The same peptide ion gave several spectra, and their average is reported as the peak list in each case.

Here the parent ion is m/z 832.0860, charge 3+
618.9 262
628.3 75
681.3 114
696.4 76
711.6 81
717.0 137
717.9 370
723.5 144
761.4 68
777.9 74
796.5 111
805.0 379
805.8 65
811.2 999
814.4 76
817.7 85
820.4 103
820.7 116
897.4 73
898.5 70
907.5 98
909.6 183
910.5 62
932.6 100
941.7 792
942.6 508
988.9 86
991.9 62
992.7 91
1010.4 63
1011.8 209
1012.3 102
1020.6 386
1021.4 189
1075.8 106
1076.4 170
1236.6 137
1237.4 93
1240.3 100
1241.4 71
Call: YYQGTPSPVKHPELTDM[+15.9949]VIFR (0.90)
Formula: C114H172N28O33S; Monoisotopic mass: 2493.2362 Da; Share of listed intensity explained: 36%; Backbone bonds with an ion: 10 of 20; Species: Escherichia coli
Explained peaks:
* 941.7 = y16 2+
* 1020.6 = y18 2+
* 618.9 = y10 2+
* 723.5 = y19 3+
* 1236.6 = y10
* 681.3 = y5
* 796.5 = y6
* 932.6 = y16-H2O 2+
* 907.5 = b16 2+
* 1237.4 = y10 iso1
* 628.3 = y16 3+
* 777.9 = y20 3+
* 897.4 = y7
* 1010.4 = y8
* 991.9 = y17 2+

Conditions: Sample source (organism): Escherichia coli. Precursor fragmentation: CID. The fragment scans are low resolution (about ±0.5 m/z).